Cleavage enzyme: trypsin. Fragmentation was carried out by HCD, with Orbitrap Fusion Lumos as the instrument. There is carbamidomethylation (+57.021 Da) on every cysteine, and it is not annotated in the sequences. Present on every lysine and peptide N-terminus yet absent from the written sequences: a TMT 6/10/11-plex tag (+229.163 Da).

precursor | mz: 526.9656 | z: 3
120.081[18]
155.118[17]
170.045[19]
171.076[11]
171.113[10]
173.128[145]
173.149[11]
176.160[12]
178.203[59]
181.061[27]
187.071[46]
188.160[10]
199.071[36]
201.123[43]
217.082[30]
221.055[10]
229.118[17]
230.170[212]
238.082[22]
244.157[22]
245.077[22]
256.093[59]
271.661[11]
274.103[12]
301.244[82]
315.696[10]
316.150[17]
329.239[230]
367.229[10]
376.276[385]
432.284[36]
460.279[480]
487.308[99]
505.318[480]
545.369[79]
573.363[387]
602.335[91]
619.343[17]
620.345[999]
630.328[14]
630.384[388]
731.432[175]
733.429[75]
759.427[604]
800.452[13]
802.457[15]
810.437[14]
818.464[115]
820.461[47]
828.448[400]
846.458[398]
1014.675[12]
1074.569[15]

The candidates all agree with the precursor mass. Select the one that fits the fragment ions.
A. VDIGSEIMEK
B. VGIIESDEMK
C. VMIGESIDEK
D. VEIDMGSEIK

(C)

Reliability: high
Assigned peaks: 620.345 (y3+); 759.427 (b5+); 505.318 (y2+); 460.279 (b2+); 828.448 (b6-H2O+); 846.458 (b6+); 630.384 (b4+); 573.363 (b3+); 376.276 (y1+); 329.239 (b1+); 230.170 (intact tag); 731.432 (a5+); 173.128 (int(SI-CO)); 818.464 (a6+); 487.308 (y2-H2O+); 602.335 (y3-H2O+); 301.244 (a1+); 545.369 (a3+); 733.429 (y4+); 256.093 (int(GES-H2O)); 820.461 (y5+); 187.071 (int(GE)); 201.123 (int(SI)); 199.071 (int(ES-H2O)); 432.284 (a2+); 217.082 (int(ES)); 245.077 (int(DE)); 244.157 (y2-H2O++); 229.118 (int(ID)); 316.150 (int(SID)); 802.457 (y5-H2O+); 1074.569 (b8+); 274.103 (int(GES)); 171.113 (int(IG))